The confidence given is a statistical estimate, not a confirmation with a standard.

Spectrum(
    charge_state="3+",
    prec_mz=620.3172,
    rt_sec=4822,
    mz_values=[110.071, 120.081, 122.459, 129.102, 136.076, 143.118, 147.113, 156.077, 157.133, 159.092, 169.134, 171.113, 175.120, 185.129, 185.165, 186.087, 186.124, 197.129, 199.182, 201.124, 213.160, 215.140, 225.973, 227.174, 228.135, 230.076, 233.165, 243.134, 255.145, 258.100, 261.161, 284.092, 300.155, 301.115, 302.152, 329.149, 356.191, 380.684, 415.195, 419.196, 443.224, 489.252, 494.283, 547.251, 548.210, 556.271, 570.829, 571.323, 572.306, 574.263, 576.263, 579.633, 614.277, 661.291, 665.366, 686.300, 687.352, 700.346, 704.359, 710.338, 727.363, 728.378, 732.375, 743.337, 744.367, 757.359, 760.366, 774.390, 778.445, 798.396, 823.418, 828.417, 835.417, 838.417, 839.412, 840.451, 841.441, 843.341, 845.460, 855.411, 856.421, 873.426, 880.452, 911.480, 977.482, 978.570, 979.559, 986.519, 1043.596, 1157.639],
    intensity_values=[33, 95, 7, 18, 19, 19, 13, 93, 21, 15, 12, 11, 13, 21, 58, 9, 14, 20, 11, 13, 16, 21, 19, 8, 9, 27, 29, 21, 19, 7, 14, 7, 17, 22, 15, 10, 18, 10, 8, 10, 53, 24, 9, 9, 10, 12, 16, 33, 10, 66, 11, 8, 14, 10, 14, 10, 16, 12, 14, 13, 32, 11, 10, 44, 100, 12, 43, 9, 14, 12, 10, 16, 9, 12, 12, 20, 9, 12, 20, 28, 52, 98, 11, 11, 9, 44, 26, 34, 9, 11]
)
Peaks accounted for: 110.07 imm H; 120.08 imm F; 143.12 internal GI-CO; 156.08 y1; 171.11 internal GI; 185.17 a2; 199.18 internal II-CO; 201.12 internal TV; 213.16 b2; 215.14 internal IE-CO; 227.17 internal II; 228.14 internal IN; 230.08 internal ND; 243.13 internal IE; 255.15 y2; 300.16 internal IEG; 302.15 internal GLM; 356.19 y3; 419.20 internal MSTV; 443.22 y4; 556.27 b5; 574.26 y5; 687.35 y6; 700.35 y13-H2O²⁺; 743.34 b7-NH3; 744.37 y7; 760.37 b7; 855.41 y8-H2O; 856.42 b8-NH3; 873.43 y8; 880.45 y16²⁺; 986.52 b9
Peptide candidates:
#1 VINDNFGIIEGLMSTVH, probability 0.99
Mods: none
Molecular formula: C82H131N21O26S
Explained intensity: 56%
Observed mass: 1857.930 Da
Peptide ends: one end was not made by the enzyme
Order not shown by the fragments: N3-N5, F6-G7

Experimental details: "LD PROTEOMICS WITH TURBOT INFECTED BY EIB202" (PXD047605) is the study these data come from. Organism of origin: Scophthalmus maximus. Recorded for this sample: material: liver lipid droplets; time: 48 hours post-injection; treatment: PBS injection (control). Proteins were proteolysed with trypsin. Instrument: Q Exactive HF (fragmentation by HCD).